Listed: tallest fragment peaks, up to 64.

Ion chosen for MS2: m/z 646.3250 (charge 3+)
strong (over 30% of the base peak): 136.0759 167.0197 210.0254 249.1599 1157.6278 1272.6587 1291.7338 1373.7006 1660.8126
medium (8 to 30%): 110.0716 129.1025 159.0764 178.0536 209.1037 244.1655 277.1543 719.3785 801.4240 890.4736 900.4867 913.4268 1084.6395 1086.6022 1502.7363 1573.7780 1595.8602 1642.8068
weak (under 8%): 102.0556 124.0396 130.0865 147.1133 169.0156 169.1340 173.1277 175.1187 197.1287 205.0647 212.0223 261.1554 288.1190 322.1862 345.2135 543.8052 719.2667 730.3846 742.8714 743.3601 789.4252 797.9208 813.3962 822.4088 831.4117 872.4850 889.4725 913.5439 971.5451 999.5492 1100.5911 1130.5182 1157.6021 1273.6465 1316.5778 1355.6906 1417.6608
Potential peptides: {"YLSAETN(+0.98)GTVVANRDTPK": "very high, 99%"}
PTMs: deamidation on N7
Elemental formula: C82H133N23O31
Monoisotopic mass: 1935.9538 Da
Precursor error: -0.3 ppm
Explained intensity: 57%
Cleavages seen: 13 of 17
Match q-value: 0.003
Measured neutral mass: 1935.953 Da
Order taken from the database: Y1-L2, G8-T9, N13-D15
Fragment annotation:
- y1, 147.1133
- y2, 244.1655
- y3, 345.2135
- y6, 730.3846
- y7, 801.4240
- y8, 900.4867
- y9, 999.5492
- y11, 1157.6278
- y12, 1272.6587
- y13, 1373.7006
- y14, 1502.7363
- y15, 1573.7780
- y16, 1660.8126
- b2, 277.1543
- y1-H2O, 129.1025
- y1-NH3, 130.0865
- y13-H2O, 1355.6906
- y14-H2O++, 742.8714
- y14-NH3++, 743.3601
- y16-H2O, 1642.8068
- a2, 249.1599
- internal SA, 159.0764
- internal SAE, 288.1190
- imm. E, 102.0556
- imm. Y, 136.0759

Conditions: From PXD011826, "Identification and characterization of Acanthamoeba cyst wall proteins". Sample: Acanthamoeba castellanii str. Neff. enzyme=trypsin.